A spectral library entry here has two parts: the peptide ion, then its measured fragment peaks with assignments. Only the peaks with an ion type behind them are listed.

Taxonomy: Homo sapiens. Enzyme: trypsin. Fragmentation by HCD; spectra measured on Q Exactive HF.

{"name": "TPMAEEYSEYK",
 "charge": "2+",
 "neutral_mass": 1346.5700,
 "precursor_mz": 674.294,
 "mz": [129.1022,130.0863,136.0757,147.1127,171.1131,199.1077,310.1766,330.1468,401.1844,421.2083,526.2501,623.7665,689.3157,818.3541,947.4034,1018.4366,1149.4742],
 "I": [100,65,48,91,23,21,25,6,9,6,15,19,10,11,19,36,24],
 "ion": ["y1-H2O","y1-NH3","imm Y","y1","a2","b2","y2","b3","b4","y3-H2O","y4","y10^2","y5","y6","y7","y8","y9"]}
Probability correct: 0.99

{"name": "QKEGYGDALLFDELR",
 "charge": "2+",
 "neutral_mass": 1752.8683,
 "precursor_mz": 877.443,
 "mz": [136.0758,175.1190,239.1501,240.1342,244.0929,257.1606,288.2029,357.1763,368.1927,369.1763,386.2030,417.2454,426.1983,532.2730,588.2762,589.2606,679.3406,760.3228,761.3064,792.4254,813.4125,868.4357,868.9328,905.5079,945.4294,958.5292,976.5457,1091.5728,1148.5938,1311.6577,1368.6802,1479.7139,1497.7218],
 "I": [6,17,49,45,4,7,24,5,6,12,18,25,7,13,7,6,24,7,7,29,10,76,100,18,4,5,40,13,53,12,36,6,41],
 "ion": ["imm Y","y1","b2-H2O","b2-NH3","internal GDA","b2","y2","internal GDAL","b3-H2O","b3-NH3","b3","y3","b4-NH3","y4","b5-H2O","b5-NH3","y5","b7-H2O","b7-NH3","y6","y14^2","parent-H2O^2","parent-NH3^2","y7","b9-NH3","y8-H2O","y8","y9","y10","y11","y12","y13-H2O","y13"]}
Probability correct: 0.99